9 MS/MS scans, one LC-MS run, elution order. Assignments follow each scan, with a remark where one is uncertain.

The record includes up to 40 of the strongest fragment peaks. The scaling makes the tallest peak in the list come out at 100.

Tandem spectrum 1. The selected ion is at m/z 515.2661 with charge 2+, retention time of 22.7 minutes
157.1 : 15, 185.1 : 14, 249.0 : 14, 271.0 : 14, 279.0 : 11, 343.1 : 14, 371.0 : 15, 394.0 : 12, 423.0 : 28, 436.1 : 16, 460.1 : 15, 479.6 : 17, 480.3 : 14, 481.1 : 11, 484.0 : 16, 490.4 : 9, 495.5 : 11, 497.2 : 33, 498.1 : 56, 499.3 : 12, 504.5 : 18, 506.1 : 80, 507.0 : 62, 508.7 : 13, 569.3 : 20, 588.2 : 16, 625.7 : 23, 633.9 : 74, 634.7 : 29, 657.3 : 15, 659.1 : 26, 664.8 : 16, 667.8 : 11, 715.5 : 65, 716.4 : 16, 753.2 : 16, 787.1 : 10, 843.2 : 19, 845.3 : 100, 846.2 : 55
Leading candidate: AIN[Deamidated]AAGASEPK
Assignment confidence: 95%
Could also be: none close
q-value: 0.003
Matched peaks: y(4)+ 460.1; y(6)+ +GA 588.2; y(7)+ +A 659.1; y(9)+ +N[Deamidated]A 845.3; b(2)+ +AI 185.1; b(4)+ +N[Deamidated]A 371.0; b(8)+ 657.3; a(2)+ 157.1; a(4)+ 343.1; precursor-H2O++ 506.1; y(9)+ 13C 846.2

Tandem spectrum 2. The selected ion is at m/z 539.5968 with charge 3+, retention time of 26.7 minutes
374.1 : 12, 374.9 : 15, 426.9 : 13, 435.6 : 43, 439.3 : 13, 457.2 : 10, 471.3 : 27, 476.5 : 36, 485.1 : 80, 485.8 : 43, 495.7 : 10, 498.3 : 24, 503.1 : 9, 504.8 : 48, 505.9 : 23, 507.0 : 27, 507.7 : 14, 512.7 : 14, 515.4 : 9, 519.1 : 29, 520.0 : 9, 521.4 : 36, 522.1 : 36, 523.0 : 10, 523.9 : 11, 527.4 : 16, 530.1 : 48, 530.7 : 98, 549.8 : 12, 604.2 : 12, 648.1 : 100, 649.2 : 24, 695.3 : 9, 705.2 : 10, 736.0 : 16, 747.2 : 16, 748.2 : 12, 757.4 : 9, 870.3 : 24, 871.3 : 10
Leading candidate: VRELENEVENEQ[Deamidated]K
Assignment confidence: 55%
Could also be: VRELENEVEN[Deamidated]EQK [40%]
The site of the modification is ambiguous.
Matched peaks (first sequence): y(4)+ 519.1; y(5)+ +E 648.1; y(6)+ +V 747.2; y(6)++ 374.1; y(8)++ +NE 495.7; b(4)+ 498.3; b(7)+ +ENE 870.3; b(7)++ 435.6; b(8)++ +V 485.1; b(9)++ +E 549.8; b(12)++ +NEQ[Deamidated] 736.0; y(4)+ 13C 520.0; y(5)+ 13C 649.2; b(7)+ 13C 871.3

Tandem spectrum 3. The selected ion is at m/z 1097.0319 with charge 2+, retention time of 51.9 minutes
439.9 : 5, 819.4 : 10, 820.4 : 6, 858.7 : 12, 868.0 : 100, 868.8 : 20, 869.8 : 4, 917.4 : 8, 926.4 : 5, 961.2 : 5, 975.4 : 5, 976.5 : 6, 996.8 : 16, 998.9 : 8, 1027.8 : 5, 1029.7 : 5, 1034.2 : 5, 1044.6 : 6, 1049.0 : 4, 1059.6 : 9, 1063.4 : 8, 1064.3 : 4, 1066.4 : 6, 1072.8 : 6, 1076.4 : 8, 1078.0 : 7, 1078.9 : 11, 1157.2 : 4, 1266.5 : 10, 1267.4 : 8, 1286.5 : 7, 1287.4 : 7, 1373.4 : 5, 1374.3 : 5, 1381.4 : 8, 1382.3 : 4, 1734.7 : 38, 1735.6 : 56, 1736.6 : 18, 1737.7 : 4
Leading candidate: SLASVPQQN[Deamidated]GFSGVSETAGAQR selected as M+1
Assignment confidence: 75%
Could also be: none close
Matched peaks: y(10)+ 975.4; y(13)+ +GFS 1266.5; y(14)+ +N[Deamidated] 1381.4; y(17)+ +PQQ 1734.7; y(17)++ 868.0; y(18)++ +V 917.4; y(19)++ +S 961.2; y(20)++ +A 996.8; b(9)+ 926.4; b(14)+ 1373.4; y(17)-H2O++ 858.7; y(8)+ or y(16)++ 819.4; y(13)+ 13C 1267.4; b(14)+ 13C 1374.3; y(14)+ 13C 1382.3

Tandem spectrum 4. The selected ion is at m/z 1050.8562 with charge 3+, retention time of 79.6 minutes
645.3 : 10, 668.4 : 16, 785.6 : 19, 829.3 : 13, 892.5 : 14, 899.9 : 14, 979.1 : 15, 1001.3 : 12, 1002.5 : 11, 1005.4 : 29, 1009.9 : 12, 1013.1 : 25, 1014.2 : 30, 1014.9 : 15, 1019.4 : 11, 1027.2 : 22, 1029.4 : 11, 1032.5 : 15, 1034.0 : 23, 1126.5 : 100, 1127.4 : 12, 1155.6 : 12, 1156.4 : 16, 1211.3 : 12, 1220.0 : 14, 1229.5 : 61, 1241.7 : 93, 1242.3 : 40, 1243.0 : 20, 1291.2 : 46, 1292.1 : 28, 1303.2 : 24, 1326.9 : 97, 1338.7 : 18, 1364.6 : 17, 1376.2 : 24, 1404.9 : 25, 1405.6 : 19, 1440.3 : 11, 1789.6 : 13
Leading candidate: AAQAGVAVGDWVLNIDGEN[Deamidated]AGSLTHIEAQNK selected as M+1
Assignment confidence: 90%
Could also be: none close
Matched peaks: y(15)++ 785.6; y(19)++ 1013.1; y(21)++ +WV 1155.6; y(23)++ +GD 1241.7; y(24)++ +V 1291.2; y(25)++ +A 1326.9; y(26)++ +V 1376.2; y(27)++ +G 1404.9; y(28)++ +A 1440.3; y(30)+++ +AQ 1027.2; b(8)+ 668.4; b(21)++ 1005.4; b(24)++ +SLT 1156.4

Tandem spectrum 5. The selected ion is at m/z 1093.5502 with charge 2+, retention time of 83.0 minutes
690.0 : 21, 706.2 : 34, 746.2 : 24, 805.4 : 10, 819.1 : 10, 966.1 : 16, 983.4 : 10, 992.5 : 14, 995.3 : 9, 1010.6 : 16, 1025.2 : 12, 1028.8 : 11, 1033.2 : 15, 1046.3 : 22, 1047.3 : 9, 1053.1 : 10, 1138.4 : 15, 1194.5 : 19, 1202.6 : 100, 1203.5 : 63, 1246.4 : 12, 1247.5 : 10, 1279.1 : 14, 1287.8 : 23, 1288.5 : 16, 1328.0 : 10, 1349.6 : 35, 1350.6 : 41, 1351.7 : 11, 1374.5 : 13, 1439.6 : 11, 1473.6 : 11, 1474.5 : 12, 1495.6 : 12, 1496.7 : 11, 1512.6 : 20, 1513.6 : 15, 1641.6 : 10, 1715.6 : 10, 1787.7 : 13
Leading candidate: LGVENC[Carbamidomethyl]YFPIFVSQAALEK selected as M+1
Assignment confidence: 80%
Could also be: none close
Matched peaks: y(7)+ 746.2; y(9)+ +FV 992.5; y(11)+ +PI 1202.6; y(12)+ +F 1349.6; y(13)+ +Y 1512.6; b(8)+ 983.4; b(12)+ 1439.6; b(7)-NH3+ 819.1; b(8)-NH3+ 966.1; y(11)+ 13C 1203.5; y(13)+ 13C 1513.6

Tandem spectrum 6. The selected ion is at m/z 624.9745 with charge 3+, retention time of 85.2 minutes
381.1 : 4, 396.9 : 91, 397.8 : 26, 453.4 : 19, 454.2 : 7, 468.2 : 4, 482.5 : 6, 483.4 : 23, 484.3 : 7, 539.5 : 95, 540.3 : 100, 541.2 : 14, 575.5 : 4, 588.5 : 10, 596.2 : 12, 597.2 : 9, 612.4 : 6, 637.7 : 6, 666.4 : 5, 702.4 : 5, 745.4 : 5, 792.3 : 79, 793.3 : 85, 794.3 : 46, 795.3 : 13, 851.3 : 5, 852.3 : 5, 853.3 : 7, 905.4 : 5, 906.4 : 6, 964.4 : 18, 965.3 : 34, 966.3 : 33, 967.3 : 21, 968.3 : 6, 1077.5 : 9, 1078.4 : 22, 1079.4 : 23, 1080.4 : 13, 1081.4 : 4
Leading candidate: none found

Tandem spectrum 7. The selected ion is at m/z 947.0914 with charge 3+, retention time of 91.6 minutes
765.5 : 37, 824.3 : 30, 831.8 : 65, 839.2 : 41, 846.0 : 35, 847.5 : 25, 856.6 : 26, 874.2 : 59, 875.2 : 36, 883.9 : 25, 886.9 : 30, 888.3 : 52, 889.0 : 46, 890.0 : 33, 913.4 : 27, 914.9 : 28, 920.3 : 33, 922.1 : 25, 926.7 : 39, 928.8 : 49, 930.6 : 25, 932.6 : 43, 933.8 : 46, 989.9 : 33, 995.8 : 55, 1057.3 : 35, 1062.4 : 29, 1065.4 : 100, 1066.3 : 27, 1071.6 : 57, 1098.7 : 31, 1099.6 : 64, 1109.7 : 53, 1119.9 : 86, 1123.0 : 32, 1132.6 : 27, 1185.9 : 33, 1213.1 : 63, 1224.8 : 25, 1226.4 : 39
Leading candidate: unidentified

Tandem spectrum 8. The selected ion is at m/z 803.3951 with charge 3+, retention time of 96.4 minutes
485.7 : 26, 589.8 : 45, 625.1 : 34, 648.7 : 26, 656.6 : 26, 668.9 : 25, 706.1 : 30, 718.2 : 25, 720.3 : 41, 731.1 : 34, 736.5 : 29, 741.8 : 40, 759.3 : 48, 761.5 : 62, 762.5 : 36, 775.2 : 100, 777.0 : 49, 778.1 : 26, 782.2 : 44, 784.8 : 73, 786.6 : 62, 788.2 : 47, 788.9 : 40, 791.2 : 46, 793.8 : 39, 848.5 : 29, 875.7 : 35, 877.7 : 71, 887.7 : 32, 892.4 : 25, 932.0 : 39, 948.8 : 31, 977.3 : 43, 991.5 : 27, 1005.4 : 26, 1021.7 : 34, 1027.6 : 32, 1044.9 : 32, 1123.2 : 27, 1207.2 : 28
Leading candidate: not identified

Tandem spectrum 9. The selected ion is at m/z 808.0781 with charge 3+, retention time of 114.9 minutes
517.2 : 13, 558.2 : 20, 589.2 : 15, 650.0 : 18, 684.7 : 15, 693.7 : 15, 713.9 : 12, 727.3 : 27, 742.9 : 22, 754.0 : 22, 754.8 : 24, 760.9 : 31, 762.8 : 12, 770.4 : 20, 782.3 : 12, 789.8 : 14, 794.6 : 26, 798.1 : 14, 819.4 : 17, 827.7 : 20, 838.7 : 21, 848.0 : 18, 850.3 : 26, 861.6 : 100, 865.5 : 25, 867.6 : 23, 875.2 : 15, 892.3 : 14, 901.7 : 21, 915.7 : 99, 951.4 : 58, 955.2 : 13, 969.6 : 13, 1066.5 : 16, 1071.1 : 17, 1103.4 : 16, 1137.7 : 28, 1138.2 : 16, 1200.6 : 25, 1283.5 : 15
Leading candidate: no confident match

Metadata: Enzymatic digestion was performed using trypsin. Fragmentation | CID. Fragment tolerance: 0.5 m/z.